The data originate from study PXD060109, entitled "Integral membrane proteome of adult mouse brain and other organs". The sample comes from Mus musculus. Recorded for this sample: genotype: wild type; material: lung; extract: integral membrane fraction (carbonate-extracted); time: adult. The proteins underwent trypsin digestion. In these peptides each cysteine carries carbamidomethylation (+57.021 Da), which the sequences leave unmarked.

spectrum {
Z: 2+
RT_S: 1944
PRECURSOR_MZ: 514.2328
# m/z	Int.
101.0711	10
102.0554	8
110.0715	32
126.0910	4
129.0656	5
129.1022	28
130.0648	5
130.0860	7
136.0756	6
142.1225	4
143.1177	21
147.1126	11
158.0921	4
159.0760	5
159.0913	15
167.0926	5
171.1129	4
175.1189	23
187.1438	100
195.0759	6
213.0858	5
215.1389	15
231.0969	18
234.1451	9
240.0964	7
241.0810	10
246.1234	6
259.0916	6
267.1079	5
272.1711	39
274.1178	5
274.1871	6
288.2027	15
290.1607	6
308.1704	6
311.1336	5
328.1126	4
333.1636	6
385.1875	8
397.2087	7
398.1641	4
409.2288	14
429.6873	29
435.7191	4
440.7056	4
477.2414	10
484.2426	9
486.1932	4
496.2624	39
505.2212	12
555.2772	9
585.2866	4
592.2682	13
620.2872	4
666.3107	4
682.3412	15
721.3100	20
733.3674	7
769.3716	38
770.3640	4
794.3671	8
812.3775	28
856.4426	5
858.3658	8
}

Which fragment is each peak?
y1+ 175.1189
y2+ 272.1711
y3+ 409.2288
y4+ 496.2624
y5+ 682.3412
y6+ 769.3716
y6++ 385.1875
b2+ 259.0916
y1-NH3+ 158.0921
y5-NH3++ 333.1636
y7-H2O++ 440.7056
b2-H2O+ 241.0810
b3-H2O+ 328.1126
a1+ 102.0554
a2+ 231.0969
precursor-H2O++ 505.2212
imm(H) 110.0715
imm(W) 159.0913

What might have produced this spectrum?
EESWSHPR (prob. 99%)

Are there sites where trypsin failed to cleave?
There are none.

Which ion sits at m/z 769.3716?
The annotation at m/z 769.3716 is y6+, which stands for the last 6 residues (SWSHPR), charge 1+.

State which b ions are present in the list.
b2.

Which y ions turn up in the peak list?
y1, y2, y3, y4, y5 and y6.